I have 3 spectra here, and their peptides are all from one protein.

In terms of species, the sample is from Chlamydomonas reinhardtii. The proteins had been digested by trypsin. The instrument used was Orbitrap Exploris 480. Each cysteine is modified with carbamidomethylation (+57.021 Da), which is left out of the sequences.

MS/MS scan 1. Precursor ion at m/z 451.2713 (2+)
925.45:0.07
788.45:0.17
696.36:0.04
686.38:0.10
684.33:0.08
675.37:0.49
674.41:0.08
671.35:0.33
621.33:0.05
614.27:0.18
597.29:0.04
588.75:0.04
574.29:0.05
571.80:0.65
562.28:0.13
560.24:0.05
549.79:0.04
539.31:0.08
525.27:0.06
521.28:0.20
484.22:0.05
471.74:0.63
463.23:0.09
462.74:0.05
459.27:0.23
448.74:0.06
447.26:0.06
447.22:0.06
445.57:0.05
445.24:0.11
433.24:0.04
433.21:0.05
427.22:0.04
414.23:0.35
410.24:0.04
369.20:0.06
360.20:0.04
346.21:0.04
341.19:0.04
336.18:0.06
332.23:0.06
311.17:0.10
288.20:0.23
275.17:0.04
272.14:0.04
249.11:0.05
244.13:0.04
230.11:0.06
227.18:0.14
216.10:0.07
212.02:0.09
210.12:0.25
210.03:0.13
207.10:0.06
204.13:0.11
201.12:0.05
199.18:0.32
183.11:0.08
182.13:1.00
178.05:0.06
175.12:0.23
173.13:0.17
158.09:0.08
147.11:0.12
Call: ILLDDKGK
Match confidence: 0.99
What each peak is:
147.11: y1
199.18: a2
204.13: y2
227.18: b2
332.23: y3
447.26: y4
562.28: y5
675.37: y6
788.45: y7

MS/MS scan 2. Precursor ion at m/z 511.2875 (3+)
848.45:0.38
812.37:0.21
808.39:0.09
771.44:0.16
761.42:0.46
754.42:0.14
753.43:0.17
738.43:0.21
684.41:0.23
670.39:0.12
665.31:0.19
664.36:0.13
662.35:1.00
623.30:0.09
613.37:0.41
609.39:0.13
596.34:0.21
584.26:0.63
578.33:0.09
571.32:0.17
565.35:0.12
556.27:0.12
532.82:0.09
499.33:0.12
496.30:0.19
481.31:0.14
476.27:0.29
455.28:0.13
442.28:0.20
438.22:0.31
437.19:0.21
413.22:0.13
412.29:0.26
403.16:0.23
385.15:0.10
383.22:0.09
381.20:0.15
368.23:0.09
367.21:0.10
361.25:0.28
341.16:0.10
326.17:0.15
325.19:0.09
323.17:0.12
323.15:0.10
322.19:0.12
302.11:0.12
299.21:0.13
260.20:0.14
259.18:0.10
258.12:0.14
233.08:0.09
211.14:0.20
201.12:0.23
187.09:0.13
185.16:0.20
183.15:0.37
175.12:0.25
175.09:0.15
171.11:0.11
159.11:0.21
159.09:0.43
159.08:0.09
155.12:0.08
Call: KAVISNASVWDTLK
Match confidence: 0.99
What each peak is:
159.08: AS internal
159.09: W immonium
171.11: AV internal
201.12: IS internal
260.20: y2
299.21: b3
302.11: WD internal
323.17: y5-17^2
361.25: y3
385.15: WDT-18 internal
403.16: WDT internal
412.29: b4
476.27: y4
481.31: b5-18
499.33: b5
596.34: b6-17
613.37: b6
662.35: y5
684.41: b7
753.43: b8-18
761.42: y6
771.44: b8
848.45: y7

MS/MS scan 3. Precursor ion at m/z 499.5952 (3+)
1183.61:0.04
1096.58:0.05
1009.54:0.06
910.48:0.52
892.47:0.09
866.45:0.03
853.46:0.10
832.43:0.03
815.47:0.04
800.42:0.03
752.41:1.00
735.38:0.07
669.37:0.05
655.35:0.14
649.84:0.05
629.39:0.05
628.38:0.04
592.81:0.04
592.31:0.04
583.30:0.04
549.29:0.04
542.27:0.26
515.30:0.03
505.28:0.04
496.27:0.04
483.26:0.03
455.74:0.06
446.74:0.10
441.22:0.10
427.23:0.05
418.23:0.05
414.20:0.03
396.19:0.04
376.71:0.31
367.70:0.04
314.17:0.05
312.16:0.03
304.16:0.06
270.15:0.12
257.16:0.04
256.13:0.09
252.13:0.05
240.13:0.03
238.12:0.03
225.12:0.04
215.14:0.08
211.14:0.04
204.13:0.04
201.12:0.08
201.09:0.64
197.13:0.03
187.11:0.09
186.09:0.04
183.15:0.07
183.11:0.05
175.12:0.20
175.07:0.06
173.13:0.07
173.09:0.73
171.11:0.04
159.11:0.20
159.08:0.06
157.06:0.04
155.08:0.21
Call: AELSSVGTPLTHER
Match confidence: 0.99
What each peak is:
157.06: SS-18 internal
159.08: GT internal
159.11: SV-28 internal
173.09: a2
173.13: LS-28 internal
175.07: SS internal
175.12: y1
183.11: LS-18 internal
183.15: PL-28 internal
187.11: SV internal
197.13: LT-18 internal
201.09: b2
201.12: LS internal
211.14: PL internal
215.14: LT internal
238.12: GTP-18 internal
256.13: GTP internal
304.16: y2
314.17: b3
367.70: y6-18^2
376.71: y6^2
418.23: y7-18^2
427.23: y7^2
441.22: y3
446.74: y8-18^2
455.74: y8^2
496.27: y9-18^2
505.28: y9^2
542.27: y4
583.30: y11-18^2
592.31: y11^2
592.81: y11^2+i
655.35: y5
735.38: y6-17
752.41: y6
853.46: y7
892.47: y8-18
910.48: y8
1009.54: y9
1096.58: y10
1183.61: y11

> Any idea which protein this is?
Amine oxidase domain-containing protein (CHLRE_16g674950v5, A8J3K3).

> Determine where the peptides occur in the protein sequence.
ILLDDKGK (307-314), KAVISNASVWDTLK (330-343), AELSSVGTPLTHER (473-486).

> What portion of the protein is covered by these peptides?
6% of the protein: 36 of 558 residues.